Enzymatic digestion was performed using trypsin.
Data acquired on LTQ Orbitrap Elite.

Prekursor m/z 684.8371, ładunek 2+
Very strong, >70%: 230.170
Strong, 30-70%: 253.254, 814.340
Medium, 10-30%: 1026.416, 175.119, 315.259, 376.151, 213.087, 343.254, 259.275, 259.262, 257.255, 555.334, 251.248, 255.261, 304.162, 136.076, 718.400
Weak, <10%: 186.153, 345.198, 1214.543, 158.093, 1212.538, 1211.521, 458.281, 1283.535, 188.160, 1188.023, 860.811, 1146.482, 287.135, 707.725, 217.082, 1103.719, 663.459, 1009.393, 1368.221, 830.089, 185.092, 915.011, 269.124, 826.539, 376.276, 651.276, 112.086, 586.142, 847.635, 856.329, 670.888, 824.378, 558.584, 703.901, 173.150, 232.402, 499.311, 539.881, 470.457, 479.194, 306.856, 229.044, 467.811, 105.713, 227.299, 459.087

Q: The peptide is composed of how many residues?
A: Residue count: 9.

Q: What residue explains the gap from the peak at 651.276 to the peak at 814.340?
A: That is a gap of 163.064, so it matches tyrosine (Y) (residue mass 163.063).

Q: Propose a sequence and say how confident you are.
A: [TMT6plex]-LPDYMSEER
Conf.: good

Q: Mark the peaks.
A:
175.119  y1
304.162  y2
651.276  y5
814.340  y6
1026.416  y8
343.254  b1
555.334  b3
718.400  b4
158.093  y1-NH3
287.135  y2-NH3
1009.393  y8-NH3
315.259  a1
376.151  internal PDY
112.086  Imm-R-NH3
136.076  Imm-Y
230.170  whole tag